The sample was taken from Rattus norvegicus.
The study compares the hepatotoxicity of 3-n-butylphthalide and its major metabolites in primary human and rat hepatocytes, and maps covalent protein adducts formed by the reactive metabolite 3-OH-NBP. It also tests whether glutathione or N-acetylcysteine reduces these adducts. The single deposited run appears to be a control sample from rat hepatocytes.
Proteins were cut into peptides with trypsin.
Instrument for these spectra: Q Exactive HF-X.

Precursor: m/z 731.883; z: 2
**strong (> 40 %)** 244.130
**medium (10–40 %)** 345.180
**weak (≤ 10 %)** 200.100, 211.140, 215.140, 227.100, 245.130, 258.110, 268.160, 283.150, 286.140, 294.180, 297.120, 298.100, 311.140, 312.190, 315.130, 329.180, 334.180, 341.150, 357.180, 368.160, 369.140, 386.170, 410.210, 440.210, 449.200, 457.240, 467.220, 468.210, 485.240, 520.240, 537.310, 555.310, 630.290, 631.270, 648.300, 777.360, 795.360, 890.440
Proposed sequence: QADAVYFLPITPQ
Reliability: very strong
Calculated monoisotopic mass: 1461.7504 Da | Share of listed intensity explained: 88% | From protein: Carbamoyl-phosphate synthase [ammonia], mitochondrial (Cps1, P07756) | Organism: Rattus norvegicus | Order not fixed by the main ion series: Q1-A2, P9-I10, P12-Q13
Identified fragments:
244.13: y2
345.18: y3
555.31: y5
200.10: b2
315.13: b3
386.17: b4
485.24: b5
648.30: b6
795.36: b7
227.10: y2-NH3
537.31: y5-H2O
297.12: b3-H2O
298.10: b3-NH3
368.16: b4-H2O
369.14: b4-NH3
467.22: b5-H2O
468.21: b5-NH3
630.29: b6-H2O
631.27: b6-NH3
777.36: b7-H2O
890.44: b8-H2O
457.24: a5
215.14: internal-IT
258.11: internal-ADA
286.14: internal-DAV
294.18: internal-PIT-H2O
311.14: internal-YF
312.19: internal-PIT
357.18: internal-ADAV
410.21: internal-VYF